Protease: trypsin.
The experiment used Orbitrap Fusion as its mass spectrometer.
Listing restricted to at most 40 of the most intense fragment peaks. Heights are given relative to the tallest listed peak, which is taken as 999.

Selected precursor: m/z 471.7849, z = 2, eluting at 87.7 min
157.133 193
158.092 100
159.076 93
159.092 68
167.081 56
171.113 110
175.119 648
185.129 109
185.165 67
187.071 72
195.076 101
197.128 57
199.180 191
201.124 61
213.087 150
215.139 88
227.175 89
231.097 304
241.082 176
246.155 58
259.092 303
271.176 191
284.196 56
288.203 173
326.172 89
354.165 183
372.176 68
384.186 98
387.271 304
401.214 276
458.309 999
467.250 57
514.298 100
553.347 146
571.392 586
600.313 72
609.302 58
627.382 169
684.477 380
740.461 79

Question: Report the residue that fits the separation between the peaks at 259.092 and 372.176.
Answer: That is a gap of 113.084, so it matches leucine or isoleucine (L/I) (residue mass 113.084).

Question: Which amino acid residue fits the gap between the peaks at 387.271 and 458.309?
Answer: Observed difference: 71.038. Matching residue: alanine (A). Residue mass: 71.037.

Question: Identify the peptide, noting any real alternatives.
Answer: EELLAVIR
Certainty: 0.99
Lower-ranked matches: -

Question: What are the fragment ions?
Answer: 157.133 -> LA-28 internal; 158.092 -> y1-17; 171.113 -> AV internal; 175.119 -> y1; 185.129 -> LA internal; 199.180 -> LL-28 internal; 227.175 -> LL internal; 231.097 -> a2; 241.082 -> b2-18; 259.092 -> b2; 271.176 -> y2-17; 284.196 -> LAV internal; 288.203 -> y2; 354.165 -> b3-18; 372.176 -> b3; 387.271 -> y3; 458.309 -> y4; 467.250 -> b4-18; 571.392 -> y5; 684.477 -> y6

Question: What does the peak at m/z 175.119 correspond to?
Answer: The peak at m/z 175.119 is y1: the last residue (R), charge 1+.

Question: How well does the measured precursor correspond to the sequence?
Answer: Calc. m/z 471.7846, error +0.7 ppm.